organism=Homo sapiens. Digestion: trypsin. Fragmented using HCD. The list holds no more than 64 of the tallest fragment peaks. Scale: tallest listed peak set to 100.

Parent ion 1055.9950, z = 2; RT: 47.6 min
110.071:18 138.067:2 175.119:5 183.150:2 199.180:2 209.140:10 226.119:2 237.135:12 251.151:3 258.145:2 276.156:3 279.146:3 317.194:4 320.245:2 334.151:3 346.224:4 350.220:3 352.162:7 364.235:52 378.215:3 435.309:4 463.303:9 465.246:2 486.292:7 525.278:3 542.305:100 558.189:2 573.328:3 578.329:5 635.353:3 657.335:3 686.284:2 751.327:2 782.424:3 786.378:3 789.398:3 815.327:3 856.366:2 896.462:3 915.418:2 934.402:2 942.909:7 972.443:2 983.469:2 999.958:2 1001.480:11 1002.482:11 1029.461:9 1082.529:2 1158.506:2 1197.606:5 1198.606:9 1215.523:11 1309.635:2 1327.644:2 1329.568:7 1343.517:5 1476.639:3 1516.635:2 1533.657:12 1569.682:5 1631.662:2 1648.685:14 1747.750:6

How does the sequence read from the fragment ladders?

The precursor, m/z 1055.9950 with charge state 2+, has neutral mass 2109.975 Da.

y ladder, read from the C-terminal end, beginning with water plus a proton (19.018):
y1 175.119: +156.101 = R
y3 317.194: +142.075 = a gap consistent with A + A
y5 542.305: +225.111 = perhaps P + Q (order unknown)
y6 657.335: +115.030 = D
y7 786.378: +129.043 = E
y8 915.418: +129.040 = E
y9 972.443: +57.025 = G
y10 1029.461: +57.018 = G
y11 1158.506: +129.045 = E
y12 1215.523: +57.017 = G
y13 1329.568: +114.045 = N
y14 1476.639: +147.071 = F
y15 1533.657: +57.018 = G
y16 1648.685: +115.028 = a gap consistent with D
y17 1747.750: +99.065 = V
What remains between the final y ion and the whole peptide (MH+)? 363.23 = a gap, not read here

b ions: N-terminus first, starting mass one proton (1.007):
b 364.235: +363.228 = a gap, not read here
b 463.303: +99.068 = V
b 578.329: +115.026 = a gap consistent with D
b 635.353: +57.024 = G
b 782.424: +147.071 = F
b 896.462: +114.038 = N
b 1082.529: +186.067 = perhaps W, or A + D, or E + G (order unknown)
b 1569.682: +487.153 = a gap, not read here

These singly charged ions give only part of the sequence: [gap 363.228]V[gap 115.026]GFNGEGGEED[gap 225.111][gap 142.075]R.

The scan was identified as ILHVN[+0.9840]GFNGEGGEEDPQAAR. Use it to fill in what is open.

ILH weighs 363.227, for the gap of 363.228.
N[+0.9840] weighs 115.027, for the gap of 115.026.
PQ weighs 225.111, for the gap of 225.111.
AA weighs 142.074, for the gap of 142.075.
Its calculated mass is 2109.972 Da, and the precursor gives 2109.975.

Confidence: 99%
Peaks accounted for: 110.071 Imm-H | 175.119 y1 | 199.180 a2 | 209.140 int(HV-CO) | 226.119 int(PQ) | 237.135 int(HV) | 251.151 int(LH) | 317.194 y3 | 346.224 b3-H2O | 350.220 int(LHV) | 352.162 int(HVN[+0.9840]) | 364.235 b3 | 435.309 a4 | 463.303 b4 | 465.246 int(LHVN[+0.9840]) | 525.278 y5-NH3 | 542.305 y5 | 578.329 b5 | 635.353 b6 | 657.335 y6 | 782.424 b7 | 786.378 y7 | 896.462 b8 | 915.418 y8 | 934.402 y18-NH3²⁺ | 942.909 y18²⁺ | 972.443 y9 | 1029.461 y10 | 1082.529 b10 | 1158.506 y11 | 1215.523 y12 | 1329.568 y13 | 1476.639 y14 | 1516.635 y15-NH3 | 1533.657 y15 | 1569.682 b15 | 1631.662 y16-NH3 | 1648.685 y16 | 1747.750 y17